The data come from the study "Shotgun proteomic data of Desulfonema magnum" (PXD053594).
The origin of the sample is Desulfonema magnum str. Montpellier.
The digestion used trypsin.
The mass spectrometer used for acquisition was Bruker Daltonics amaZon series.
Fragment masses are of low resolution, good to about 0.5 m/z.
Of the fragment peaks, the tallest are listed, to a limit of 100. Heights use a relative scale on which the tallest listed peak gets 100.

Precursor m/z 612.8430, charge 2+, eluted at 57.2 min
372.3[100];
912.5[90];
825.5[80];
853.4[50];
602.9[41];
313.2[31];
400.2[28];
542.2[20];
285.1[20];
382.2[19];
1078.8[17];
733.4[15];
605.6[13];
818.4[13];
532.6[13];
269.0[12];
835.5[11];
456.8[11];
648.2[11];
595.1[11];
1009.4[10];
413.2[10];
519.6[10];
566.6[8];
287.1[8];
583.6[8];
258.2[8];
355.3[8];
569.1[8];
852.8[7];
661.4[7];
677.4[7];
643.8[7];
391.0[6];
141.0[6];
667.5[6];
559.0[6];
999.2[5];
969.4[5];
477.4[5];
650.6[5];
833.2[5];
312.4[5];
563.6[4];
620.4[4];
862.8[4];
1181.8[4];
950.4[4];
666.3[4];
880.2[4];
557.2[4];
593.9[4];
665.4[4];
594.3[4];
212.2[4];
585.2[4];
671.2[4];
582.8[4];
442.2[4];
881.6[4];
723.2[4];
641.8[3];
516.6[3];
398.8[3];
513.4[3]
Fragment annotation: {"372.3": "y3 +PQK", "825.5": "y7", "413.2": "y7^2", "912.5": "y8 +S", "456.8": "y8^2", "513.4": "y9^2 +I", "542.2": "y10^2 +G", "313.2": "b4", "400.2": "b5 +S", "853.4": "b9", "950.4": "b10 +P", "258.2": "y2-17", "355.3": "y3-17", "382.2": "b5-18", "594.3": "b7-18", "835.5": "b9-18", "285.1": "a4"}
Candidates:
1) AAGISPDQIPQK	almost certain, 99%
Chemical formula: C53H89N15O18
Error: +16.7 ppm
Explained intensity: 58%
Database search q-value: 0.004
Protein: Formylmethanofuran dehydrogenase subunit E domain-containing protein (dnm_050850, A0A975GQK4)
Residues: 121-132
Species: Desulfonema magnum
Stretches of unproven order: P6-I9, Q11-K12